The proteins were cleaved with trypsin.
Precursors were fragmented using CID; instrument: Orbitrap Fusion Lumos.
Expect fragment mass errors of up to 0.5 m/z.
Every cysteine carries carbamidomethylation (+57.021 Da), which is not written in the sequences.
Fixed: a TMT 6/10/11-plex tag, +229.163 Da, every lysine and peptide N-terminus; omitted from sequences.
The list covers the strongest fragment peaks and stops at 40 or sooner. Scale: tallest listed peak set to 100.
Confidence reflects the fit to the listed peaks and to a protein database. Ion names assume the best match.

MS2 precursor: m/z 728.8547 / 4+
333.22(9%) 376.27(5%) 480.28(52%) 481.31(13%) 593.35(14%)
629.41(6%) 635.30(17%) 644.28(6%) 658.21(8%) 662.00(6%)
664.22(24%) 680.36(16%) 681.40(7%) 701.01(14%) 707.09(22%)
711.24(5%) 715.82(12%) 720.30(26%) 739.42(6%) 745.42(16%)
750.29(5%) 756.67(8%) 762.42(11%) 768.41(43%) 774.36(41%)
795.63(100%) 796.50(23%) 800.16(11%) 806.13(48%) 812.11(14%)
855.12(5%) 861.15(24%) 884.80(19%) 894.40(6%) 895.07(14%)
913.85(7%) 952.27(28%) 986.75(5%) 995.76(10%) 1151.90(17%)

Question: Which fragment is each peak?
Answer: 333.22: y3 +ASR, 593.35: y5 +LF, 680.36: y6 +S, 795.63: b10++, 894.40: b12++ +PT, 952.27: b13++ +D, 635.30: b13+++, 995.76: b14++ +S, 664.22: b14+++, 774.36: b17+++ +QDS, 861.15: b19+++ +LF, 480.28: y4 or b2, 812.11: b18+++ or y20+++, 681.40: y6 M+1

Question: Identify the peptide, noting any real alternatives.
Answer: HLEYYLLHCMPTDSQDSLFASR
Est. probability: 99%
Competing matches: none

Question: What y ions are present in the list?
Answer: y3, y5 and y6.

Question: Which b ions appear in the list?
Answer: b10, b12, b13, b14, b17 and b19.